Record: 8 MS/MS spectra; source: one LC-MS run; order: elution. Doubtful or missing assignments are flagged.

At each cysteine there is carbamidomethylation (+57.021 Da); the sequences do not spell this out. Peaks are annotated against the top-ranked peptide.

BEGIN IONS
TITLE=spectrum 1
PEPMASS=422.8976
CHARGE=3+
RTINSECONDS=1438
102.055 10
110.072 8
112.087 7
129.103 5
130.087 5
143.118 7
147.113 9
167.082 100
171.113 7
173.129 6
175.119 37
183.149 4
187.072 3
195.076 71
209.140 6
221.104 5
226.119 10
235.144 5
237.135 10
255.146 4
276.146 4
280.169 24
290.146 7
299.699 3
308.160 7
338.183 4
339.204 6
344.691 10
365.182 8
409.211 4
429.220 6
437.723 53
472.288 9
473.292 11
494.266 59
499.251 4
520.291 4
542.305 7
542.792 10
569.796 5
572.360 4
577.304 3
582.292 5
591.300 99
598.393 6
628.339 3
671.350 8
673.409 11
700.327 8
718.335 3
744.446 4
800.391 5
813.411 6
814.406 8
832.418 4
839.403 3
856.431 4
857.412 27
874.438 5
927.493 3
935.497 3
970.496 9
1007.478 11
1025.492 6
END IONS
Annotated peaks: 102.055 is imm. E | 112.087 is imm. R-NH3 | 175.119 is y1 | 280.169 is b3 | 290.146 is y2 | 344.691 is y5^2+ | 409.211 is y6^2+ | 429.220 is y3-NH3 | 437.723 is y7^2+ | 494.266 is y8^2+ | 542.305 is y4-NH3 | 542.792 is y9^2+ | 577.304 is y10^2+ | 671.350 is y5-NH3 | 800.391 is y6-NH3 | 856.431 is y7-H2O | 857.412 is y7-NH3 | 874.438 is y7 | 970.496 is y8-NH3
First choice: LS[-18.0106]PLGEELRDR
Match confidence: 90%

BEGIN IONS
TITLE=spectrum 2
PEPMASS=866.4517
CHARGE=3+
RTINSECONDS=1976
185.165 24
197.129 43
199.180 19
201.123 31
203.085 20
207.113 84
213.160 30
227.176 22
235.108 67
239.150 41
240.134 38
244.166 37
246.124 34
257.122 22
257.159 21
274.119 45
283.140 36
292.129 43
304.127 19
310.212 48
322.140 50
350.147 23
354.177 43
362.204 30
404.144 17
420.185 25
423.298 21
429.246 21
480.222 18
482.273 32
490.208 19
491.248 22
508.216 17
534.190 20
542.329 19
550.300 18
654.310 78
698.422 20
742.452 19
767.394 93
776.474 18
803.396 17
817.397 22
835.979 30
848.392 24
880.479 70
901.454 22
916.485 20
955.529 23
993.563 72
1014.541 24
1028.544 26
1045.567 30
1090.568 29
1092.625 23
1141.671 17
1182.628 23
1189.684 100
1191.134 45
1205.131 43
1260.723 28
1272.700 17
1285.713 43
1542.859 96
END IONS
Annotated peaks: 185.165 is internal VL-CO | 197.129 is internal PV | 199.180 is internal LI-CO | 207.113 is a2 | 213.160 is internal VL | 227.176 is internal LI | 235.108 is b2 | 246.124 is y4^2+ | 257.122 is internal QQ | 257.159 is internal QK | 274.119 is internal SW | 283.140 is internal PGQ | 292.129 is internal YQ | 304.127 is b3-H2O | 310.212 is internal PVL | 322.140 is b3 | 350.147 is internal WY | 354.177 is internal PGQA | 423.298 is internal PVLI | 480.222 is a4 | 482.273 is internal QQKP | 490.208 is b4-H2O | 491.248 is y4 | 508.216 is b4 | 550.300 is internal PGQAPV | 654.310 is y5 | 767.394 is y6 | 835.979 is y15^2+ | 880.479 is y7 | 955.529 is y17-NH3^2+ | 993.563 is y8 | 1045.567 is y18^2+ | 1092.625 is y9 | 1189.684 is y10 | 1260.723 is y11 | 1542.859 is y14
First choice: YASWYQQKPGQAPVLIIYE[+14.0157]NSK
Match confidence: 30%
Competing matches: YASWYQQKPGQAPVLIIYENSK[+14.0157] [25%]

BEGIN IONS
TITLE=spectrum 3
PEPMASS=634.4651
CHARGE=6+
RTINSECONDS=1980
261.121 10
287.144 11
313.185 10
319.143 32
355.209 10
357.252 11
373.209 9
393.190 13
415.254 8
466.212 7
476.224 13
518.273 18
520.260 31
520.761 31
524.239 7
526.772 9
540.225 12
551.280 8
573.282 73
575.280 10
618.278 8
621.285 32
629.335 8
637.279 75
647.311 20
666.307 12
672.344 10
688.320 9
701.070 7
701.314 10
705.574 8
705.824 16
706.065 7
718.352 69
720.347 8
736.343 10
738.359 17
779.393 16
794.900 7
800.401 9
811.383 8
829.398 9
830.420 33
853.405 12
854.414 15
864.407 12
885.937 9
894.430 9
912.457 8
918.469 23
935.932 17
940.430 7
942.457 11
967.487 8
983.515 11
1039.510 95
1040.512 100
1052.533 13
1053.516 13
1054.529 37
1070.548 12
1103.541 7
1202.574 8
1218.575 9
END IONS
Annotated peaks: 287.144 is y5-CH4SO^2+ | 319.143 is y5^2+ | 393.190 is y3 | 476.224 is y4-CH4SO | 540.225 is y4 | 573.282 is y5-CH4SO | 629.335 is b5 | 637.279 is y5 | 672.344 is y6-CH4SO | 736.343 is y6 | 800.401 is y7-CH4SO | 864.407 is y7 | 935.932 is b16^2+ | 1202.574 is b10
First choice: GKWEKPFEAEHTSVEDFHVDEHTTVQVPM[+15.9949]MSR as its M+2 isotope
Match confidence: 70%
Competing matches: GKWEKPFEAEHTSVEDFHVDEHTTVQVPMM[+15.9949]SR as its M+2 isotope [10%]; GKWEKPFEAEHTSVEDFHVDEHTTVQVP[+15.9949]MMSR as its M+2 isotope [5%]

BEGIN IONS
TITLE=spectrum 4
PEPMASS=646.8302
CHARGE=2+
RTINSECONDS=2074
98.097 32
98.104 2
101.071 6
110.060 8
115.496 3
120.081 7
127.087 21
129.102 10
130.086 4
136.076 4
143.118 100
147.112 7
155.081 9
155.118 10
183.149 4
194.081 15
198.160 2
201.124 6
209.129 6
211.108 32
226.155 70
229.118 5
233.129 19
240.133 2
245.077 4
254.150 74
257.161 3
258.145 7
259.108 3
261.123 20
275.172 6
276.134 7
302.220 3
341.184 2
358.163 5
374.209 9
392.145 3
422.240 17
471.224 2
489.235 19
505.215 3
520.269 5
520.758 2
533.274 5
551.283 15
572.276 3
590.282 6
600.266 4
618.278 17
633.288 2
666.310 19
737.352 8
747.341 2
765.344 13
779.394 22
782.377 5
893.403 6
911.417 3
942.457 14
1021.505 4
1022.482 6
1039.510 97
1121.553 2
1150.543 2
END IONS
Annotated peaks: 98.097 is a1 | 101.071 is imm. Q | 120.081 is imm. F | 129.102 is y1-H2O | 130.086 is y1-NH3 | 136.076 is imm. Y | 147.112 is y1 | 201.124 is internal LD-CO | 226.155 is a2 | 229.118 is internal LD | 233.129 is internal PY-CO | 245.077 is internal DE | 254.150 is b2 | 257.161 is y2-H2O | 258.145 is y2-NH3 | 261.123 is internal PY | 275.172 is y2 | 276.134 is internal FQ | 358.163 is internal LDE | 374.209 is internal PYL | 392.145 is internal DEF | 422.240 is y3 | 489.235 is internal PYLD | 533.274 is y4-H2O | 551.283 is y4 | 618.278 is internal PYLDE | 666.310 is y5 | 765.344 is internal PYLDEF | 779.394 is y6 | 942.457 is y7 | 1021.505 is y8-H2O | 1022.482 is y8-NH3 | 1039.510 is y8 | 1150.543 is y9-NH3
First choice: [+26.0157]-VQPYLDEFQK
Match confidence: 85%

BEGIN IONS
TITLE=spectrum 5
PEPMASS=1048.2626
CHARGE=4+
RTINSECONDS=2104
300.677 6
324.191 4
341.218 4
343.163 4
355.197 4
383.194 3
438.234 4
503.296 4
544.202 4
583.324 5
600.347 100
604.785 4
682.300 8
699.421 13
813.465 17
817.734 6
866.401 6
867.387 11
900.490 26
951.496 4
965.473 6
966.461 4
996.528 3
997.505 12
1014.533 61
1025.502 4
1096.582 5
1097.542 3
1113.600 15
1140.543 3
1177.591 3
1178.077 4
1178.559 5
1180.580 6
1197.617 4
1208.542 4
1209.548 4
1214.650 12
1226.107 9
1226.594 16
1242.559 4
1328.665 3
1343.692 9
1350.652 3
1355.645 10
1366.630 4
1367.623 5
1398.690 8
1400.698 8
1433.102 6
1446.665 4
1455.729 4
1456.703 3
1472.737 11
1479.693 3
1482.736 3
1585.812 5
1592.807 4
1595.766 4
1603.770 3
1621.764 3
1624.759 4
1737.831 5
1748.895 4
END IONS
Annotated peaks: 300.677 is y5^2+ | 324.191 is b3-NH3 | 341.218 is b3 | 343.163 is internal IDN | 438.234 is b4-H2O | 503.296 is y4 | 583.324 is y5-NH3 | 600.347 is y5 | 682.300 is b6-NH3 | 699.421 is y6 | 813.465 is y7 | 866.401 is b8-H2O | 867.387 is b8-NH3 | 900.490 is y8 | 965.473 is b9-H2O | 966.461 is b9-NH3 | 996.528 is y9-H2O | 997.505 is y9-NH3 | 1014.533 is y9 | 1096.582 is y10-NH3 | 1113.600 is y10 | 1197.617 is y11-NH3 | 1208.542 is b11-H2O | 1209.548 is b11-NH3 | 1214.650 is y11 | 1343.692 is y12 | 1350.652 is b23-NH3^2+ | 1400.698 is y24^2+ | 1472.737 is y13 | 1479.693 is b25-NH3^2+ | 1585.812 is y14 | 1603.770 is y27^2+ | 1748.895 is y15
First choice: QVIDNENAVNEYSSELEKHQLYIEETVNSNVPTNLR as its M+1 isotope
Match confidence: 85%

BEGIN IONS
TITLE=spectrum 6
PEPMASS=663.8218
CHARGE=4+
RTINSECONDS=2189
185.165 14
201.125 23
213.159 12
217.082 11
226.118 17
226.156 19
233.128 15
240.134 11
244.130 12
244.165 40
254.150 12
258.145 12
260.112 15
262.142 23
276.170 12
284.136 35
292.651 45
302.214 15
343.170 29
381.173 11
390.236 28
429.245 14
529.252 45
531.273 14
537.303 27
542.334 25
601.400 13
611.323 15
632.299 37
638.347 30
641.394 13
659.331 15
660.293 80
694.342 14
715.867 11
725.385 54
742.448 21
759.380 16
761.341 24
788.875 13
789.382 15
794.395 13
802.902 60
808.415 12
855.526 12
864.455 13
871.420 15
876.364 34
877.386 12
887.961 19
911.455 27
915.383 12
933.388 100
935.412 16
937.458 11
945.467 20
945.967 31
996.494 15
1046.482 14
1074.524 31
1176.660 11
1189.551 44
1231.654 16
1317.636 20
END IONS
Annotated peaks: nothing assigned
First choice: no reliable match

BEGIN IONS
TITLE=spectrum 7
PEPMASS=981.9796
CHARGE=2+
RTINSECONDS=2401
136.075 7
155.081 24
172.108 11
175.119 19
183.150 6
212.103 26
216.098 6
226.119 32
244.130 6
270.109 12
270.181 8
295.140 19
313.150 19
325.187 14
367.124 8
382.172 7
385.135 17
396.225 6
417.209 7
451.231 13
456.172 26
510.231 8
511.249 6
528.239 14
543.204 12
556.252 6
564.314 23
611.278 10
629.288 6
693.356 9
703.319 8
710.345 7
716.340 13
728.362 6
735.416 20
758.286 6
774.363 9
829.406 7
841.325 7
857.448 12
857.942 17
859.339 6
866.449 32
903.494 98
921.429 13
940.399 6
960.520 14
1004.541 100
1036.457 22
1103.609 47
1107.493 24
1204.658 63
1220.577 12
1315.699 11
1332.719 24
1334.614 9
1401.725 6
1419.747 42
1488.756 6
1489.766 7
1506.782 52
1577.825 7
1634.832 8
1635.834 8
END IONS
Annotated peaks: 155.081 is internal PG | 175.119 is y1 | 216.098 is internal SQ | 226.119 is internal PGA | 270.109 is internal DPG | 313.150 is internal PGAS | 367.124 is b4-H2O | 385.135 is b4 | 451.231 is y3 | 456.172 is b5 | 528.239 is internal PGASSQ | 543.204 is b6 | 564.314 is y4 | 693.356 is y5 | 841.325 is b9-H2O | 857.448 is y16-H2O^2+ | 857.942 is y16-NH3^2+ | 859.339 is b9 | 866.449 is y16^2+ | 903.494 is y7 | 940.399 is b10-H2O | 1004.541 is y8 | 1103.609 is y9 | 1204.658 is y10 | 1315.699 is y11-NH3 | 1332.719 is y11 | 1401.725 is y12-H2O | 1419.747 is y12 | 1488.756 is y13-H2O | 1489.766 is y13-NH3 | 1506.782 is y13 | 1577.825 is y14 | 1634.832 is y15 | 1635.834 is y15 13C
First choice: DDPGASSQTVTPLELFER as its M+1 isotope
Match confidence: 99%

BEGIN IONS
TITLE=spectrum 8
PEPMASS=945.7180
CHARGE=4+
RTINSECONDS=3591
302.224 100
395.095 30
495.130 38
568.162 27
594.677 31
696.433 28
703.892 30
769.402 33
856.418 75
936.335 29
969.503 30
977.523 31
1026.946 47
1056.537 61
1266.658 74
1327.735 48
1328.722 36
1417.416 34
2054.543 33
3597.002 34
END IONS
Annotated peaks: 769.402 is y7 | 856.418 is y8 | 969.503 is y9 | 1026.946 is b18^2+ | 1056.537 is y10 | 1266.658 is y12
First choice: FATAFYQHLADSKNDNDNIFLSPLSISTAFAMTK as its M+1 isotope
Match confidence: 60%

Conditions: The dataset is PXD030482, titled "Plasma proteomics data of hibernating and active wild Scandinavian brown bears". Organism(s): Ursus arctos arctos. Sample conditions: material: blood plasma (EDTA); extract: 50K MWCO filter permeate. Digestion enzyme: trypsin. MS instrument: Q Exactive HF | fragmentation: HCD.